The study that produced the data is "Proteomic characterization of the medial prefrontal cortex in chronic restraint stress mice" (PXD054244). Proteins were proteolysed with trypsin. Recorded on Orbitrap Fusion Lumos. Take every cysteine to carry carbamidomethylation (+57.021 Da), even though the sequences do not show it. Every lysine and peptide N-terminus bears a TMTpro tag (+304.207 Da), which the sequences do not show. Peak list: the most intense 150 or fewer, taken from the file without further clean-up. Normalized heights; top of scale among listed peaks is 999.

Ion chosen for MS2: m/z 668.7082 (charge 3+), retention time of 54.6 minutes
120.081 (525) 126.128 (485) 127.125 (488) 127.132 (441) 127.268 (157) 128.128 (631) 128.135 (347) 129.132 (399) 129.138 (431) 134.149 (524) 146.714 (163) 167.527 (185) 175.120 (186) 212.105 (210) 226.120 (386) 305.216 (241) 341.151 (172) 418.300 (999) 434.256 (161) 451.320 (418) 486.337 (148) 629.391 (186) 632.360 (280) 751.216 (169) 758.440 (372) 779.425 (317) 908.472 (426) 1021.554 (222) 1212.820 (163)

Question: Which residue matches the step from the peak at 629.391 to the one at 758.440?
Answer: The distance between the peaks is 129.049, which fits the residue mass of glutamate (E), 129.043.

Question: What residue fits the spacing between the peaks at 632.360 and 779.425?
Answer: The peaks are 147.065 apart, matching phenylalanine (F) with residue mass 147.068.

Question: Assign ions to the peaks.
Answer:
imm(F) 120.081
tag reporter 126.128
tag reporter 127.125
tag reporter 127.132
tag reporter 128.128
tag reporter 128.135
tag reporter 129.132
tag reporter 129.138
tag reporter 134.149
y1 175.120
internal PN 212.105
internal PQ 226.120
intact tag 305.216
b1 418.300
b3 629.391
y5 632.360
b4 758.440
y6 779.425
y7 908.472
y8 1021.554

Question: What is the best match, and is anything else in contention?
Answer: IPNEPQLEFILACR
Estimated confidence: 0.90

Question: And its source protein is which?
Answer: Type II inositol 3,4-bisphosphate 4-phosphatase (Inpp4b, Q6P1Y8), residues 35 to 48.

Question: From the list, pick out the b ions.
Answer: b1, b3 and b4.